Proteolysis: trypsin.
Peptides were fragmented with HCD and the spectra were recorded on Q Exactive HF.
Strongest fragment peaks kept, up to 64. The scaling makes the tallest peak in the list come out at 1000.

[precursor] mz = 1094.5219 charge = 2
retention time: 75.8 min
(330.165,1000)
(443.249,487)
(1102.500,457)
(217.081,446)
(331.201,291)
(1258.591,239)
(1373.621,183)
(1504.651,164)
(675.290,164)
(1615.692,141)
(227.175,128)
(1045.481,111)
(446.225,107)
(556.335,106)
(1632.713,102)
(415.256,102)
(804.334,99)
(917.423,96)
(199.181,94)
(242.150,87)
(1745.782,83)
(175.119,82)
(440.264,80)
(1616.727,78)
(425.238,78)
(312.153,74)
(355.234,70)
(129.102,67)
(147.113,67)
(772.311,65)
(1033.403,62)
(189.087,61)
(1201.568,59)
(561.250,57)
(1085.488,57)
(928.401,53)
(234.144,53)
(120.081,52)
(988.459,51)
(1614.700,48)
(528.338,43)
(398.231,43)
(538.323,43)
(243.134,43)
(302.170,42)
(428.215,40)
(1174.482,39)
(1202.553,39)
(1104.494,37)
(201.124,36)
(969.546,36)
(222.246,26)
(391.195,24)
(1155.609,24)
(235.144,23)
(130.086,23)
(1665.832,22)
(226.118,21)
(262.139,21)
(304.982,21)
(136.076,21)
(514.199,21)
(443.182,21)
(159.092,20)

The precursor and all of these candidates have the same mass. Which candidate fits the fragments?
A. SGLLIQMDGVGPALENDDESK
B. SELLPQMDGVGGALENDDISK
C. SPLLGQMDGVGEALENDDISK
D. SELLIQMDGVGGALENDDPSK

D

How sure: 0.99
Ions assigned:
b3: 330.165
b4: 443.249
y11: 1102.500
b2: 217.081
y3: 331.201
y13: 1258.591
y14: 1373.621
y15: 1504.651
y6: 675.290
y16-NH3: 1615.692
internal-LL: 227.175
y10: 1045.481
y4: 446.225
b5: 556.335
y16: 1632.713
a4: 415.256
y7: 804.334
y8: 917.423
internal-LL-CO: 199.181
internal-IQ: 242.150
y17: 1745.782
b4-H2O: 425.238
b3-H2O: 312.153
internal-LIQ: 355.234
y1-H2O: 129.102
y1: 147.113
a2: 189.087
y12: 1201.568
y5: 561.250
y11-NH3: 1085.488
y2: 234.144
y9: 988.459
y16-H2O: 1614.700
a5: 528.338
b5-H2O: 538.323
internal-EL: 243.134
a3: 302.170
y4-H2O: 428.215
y1-NH3: 130.086